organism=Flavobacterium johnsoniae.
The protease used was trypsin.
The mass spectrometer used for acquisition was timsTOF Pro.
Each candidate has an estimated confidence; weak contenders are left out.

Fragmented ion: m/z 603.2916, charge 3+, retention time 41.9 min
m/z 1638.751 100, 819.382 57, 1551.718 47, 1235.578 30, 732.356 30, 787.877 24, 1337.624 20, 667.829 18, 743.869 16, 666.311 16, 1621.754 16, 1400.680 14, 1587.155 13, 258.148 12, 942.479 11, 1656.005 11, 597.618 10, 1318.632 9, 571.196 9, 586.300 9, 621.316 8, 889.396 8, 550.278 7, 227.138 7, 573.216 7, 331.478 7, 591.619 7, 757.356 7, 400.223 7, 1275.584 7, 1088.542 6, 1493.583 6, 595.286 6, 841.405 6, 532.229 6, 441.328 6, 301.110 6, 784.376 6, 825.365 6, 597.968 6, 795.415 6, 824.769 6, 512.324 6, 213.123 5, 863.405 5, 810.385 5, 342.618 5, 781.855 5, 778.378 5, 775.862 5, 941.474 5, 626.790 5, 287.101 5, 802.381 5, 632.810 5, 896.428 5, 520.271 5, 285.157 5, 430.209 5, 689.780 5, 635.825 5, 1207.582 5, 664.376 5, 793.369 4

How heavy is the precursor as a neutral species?
It comes to 1806.853 Da, via (m/z − 1.00728) × 3.

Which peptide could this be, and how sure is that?
1. GLSSEVM(+15.99)FFKDFQEK (99%)

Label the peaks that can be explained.
819.382 = y13 2+ | 1235.578 = y9 | 732.356 = y11 2+ | 667.829 = y10 2+ | 743.869 = y12-CH4SO 2+ | 666.311 = y5 | 258.148 = b3 | 597.618 = precursor-NH3 3+ | 1088.542 = y8 | 810.385 = y13-H2O 2+ | 775.862 = y12 2+ | 941.474 = y7 | 635.825 = y10-CH4SO 2+